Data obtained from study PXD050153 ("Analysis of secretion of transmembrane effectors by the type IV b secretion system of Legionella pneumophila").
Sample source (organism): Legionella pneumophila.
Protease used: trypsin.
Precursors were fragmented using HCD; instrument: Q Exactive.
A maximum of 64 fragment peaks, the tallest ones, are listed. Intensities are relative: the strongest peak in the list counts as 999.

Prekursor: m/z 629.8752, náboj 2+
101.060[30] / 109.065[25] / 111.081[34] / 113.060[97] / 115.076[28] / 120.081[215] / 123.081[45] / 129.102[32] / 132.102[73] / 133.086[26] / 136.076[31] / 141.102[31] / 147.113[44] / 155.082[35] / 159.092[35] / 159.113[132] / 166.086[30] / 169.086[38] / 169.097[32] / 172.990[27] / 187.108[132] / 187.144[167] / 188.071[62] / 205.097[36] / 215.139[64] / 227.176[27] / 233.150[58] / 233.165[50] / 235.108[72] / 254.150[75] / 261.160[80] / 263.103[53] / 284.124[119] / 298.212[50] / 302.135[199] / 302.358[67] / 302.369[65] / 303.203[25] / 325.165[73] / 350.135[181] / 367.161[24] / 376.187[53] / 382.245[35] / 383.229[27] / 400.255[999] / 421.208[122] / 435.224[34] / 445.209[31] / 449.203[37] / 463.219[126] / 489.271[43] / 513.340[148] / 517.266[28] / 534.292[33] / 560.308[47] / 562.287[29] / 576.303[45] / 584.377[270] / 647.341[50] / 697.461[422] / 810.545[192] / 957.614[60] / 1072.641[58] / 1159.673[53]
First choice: VSDFLLAIPGVK
Probability: 99%
Runners-up: none found
Modified residues: none | Chemical formula: C60H99N13O16 | Calculated monoisotopic mass: 1257.7333 Da | Precursor error: +2.0 ppm | Matched intensity: 75% | Cleavages seen: 10 of 11 | Precursor neutral mass: 1257.736 Da | Order not shown by the fragments: G10-V11
Fragment assignments: [(147.11, "y1 +K"), (303.20, "y3 +GV"), (400.26, "y4 +P"), (513.34, "y5 +I"), (584.38, "y6 +A"), (697.46, "y7 +L"), (810.55, "y8 +L"), (957.61, "y9 +F"), (1072.64, "y10 +D"), (1159.67, "y11 +S"), (187.11, "b2 +VS"), (302.14, "b3 +D"), (449.20, "b4 +F"), (562.29, "b5 +L"), (129.10, "y1-H2O"), (382.25, "y4-H2O"), (383.23, "y4-NH3"), (169.10, "b2-H2O"), (284.12, "b3-H2O"), (159.11, "a2"), (421.21, "a4"), (534.29, "a5"), (155.08, "internal-PG"), (227.18, "internal-LL"), (233.17, "internal-FL-CO"), (235.11, "internal-DF-CO"), (254.15, "internal-PGV"), (261.16, "internal-FL"), (263.10, "internal-DF"), (298.21, "internal-LLA"), (350.14, "internal-SDF"), (376.19, "internal-DFL"), (463.22, "internal-SDFL"), (489.27, "internal-DFLL"), (120.08, "imm(F)")]